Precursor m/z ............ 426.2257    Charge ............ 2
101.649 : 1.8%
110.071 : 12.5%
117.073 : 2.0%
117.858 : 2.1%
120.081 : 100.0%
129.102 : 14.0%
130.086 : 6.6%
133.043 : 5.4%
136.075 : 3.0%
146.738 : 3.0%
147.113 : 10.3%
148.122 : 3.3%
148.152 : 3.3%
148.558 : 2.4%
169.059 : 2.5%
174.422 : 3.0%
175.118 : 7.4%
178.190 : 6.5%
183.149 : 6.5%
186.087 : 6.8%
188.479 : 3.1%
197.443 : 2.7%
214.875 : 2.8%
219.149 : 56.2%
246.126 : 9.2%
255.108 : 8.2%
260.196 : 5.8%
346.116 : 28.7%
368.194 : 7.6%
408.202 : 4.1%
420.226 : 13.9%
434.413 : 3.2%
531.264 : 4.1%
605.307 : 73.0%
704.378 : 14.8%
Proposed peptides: {"FVGQC[+57.0215]IK": "confident"}
PTMs: carbamidomethylation on C5
Mass error: -0.3 ppm
Explained intensity: 77%
Bonds covered: 5 of 6
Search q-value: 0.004
Precursor neutral mass: 850.437 Da
Residues the ladder does not order: G3-Q4
Interpreted peaks: 147.113 [y1] | 260.196 [y2] | 420.226 [y3] | 605.307 [y5] | 704.378 [y6] | 129.102 [y1-H2O] | 130.086 [y1-NH3] | 531.264 [y4-NH3] | 219.149 [a2] | 186.087 [int. GQ] | 346.116 [int. GQC[+57.0215]] | 120.081 [imm F] | 133.043 [imm C(cam)]

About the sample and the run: Proteins were subjected to digestion with trypsin. Recorded on Orbitrap Fusion Lumos.